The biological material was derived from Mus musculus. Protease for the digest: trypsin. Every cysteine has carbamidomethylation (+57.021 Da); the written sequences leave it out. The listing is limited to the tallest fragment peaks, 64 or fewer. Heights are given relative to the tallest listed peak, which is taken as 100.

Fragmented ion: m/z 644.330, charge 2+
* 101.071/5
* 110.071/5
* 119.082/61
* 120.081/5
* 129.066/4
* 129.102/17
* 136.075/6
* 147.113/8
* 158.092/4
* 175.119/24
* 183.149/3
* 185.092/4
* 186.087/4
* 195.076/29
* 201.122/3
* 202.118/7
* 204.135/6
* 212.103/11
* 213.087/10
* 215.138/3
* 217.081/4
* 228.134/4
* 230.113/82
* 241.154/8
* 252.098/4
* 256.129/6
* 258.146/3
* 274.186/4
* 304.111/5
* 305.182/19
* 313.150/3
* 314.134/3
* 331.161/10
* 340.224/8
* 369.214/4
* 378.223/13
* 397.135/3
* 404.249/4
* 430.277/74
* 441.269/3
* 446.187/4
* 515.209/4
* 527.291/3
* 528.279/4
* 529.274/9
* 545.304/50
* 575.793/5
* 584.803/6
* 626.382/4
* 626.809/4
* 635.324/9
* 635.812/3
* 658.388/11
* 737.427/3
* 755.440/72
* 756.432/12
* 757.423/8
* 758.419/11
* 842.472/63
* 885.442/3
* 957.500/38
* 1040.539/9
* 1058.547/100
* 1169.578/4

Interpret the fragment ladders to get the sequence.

Charge 2+ and m/z 644.330 put the neutral mass of the precursor at 1286.645 Da.

y ions in order from the C-terminus, measured from water plus a proton (19.018):
y1 175.119: +156.101 = R
y2 274.186: +99.067 = V
y(n) 430.277: +156.091 = a mass that would fit R, or G + V
y(n) 545.304: +115.027 = perhaps D
y(n) 658.388: +113.084 = L/I
y(n) 755.440: +97.052 = P
y(n) 842.472: +87.032 = S
y(n) 957.500: +115.028 = D
y(n) 1058.547: +101.047 = T
Final y -> MH+: 229.11 = a mass that would fit Q + T

The b-ion series, read from the N-terminus, with a start of 1.007 (one proton):
b2 230.113: +229.106 = a mass that would fit Q + T
b3 331.161: +101.048 = T
b4 446.187: +115.026 = D

These singly charged ions give only part of the sequence: [gap 229.106]TDSPL[gap 115.027][gap 156.091]VR. L stands for leucine or isoleucine, which have the same mass.

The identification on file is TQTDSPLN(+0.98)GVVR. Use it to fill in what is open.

229.106 = TQ (calculated 229.106)
115.027 = N(+0.98) (calculated 115.027)
156.091 = GV (calculated 156.090)
The whole peptide comes to 1286.647 Da, against 1286.645 measured.

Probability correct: 99%
Annotated peaks: 175.119 = y1 | 274.186 = y2 | 430.277 = y4 | 545.304 = y5 | 658.388 = y6 | 755.440 = y7 | 378.223 = y7++ | 842.472 = y8 | 957.500 = y9 | 1058.547 = y10 | 230.113 = b2 | 331.161 = b3 | 446.187 = b4 | 158.092 = y1-NH3 | 528.279 = y5-NH3 | 1040.539 = y10-H2O | 1169.578 = y11-NH3 | 584.803 = y11-H2O++ | 212.103 = b2-H2O | 213.087 = b2-NH3 | 313.150 = b3-H2O | 314.134 = b3-NH3 | 515.209 = b5-H2O | 202.118 = a2 | 635.324 = precursor-H2O++ | 635.812 = precursor-NH3++ | 185.092 = internal SP | 217.081 = internal TD | 304.111 = internal TDS | 101.071 = imm Q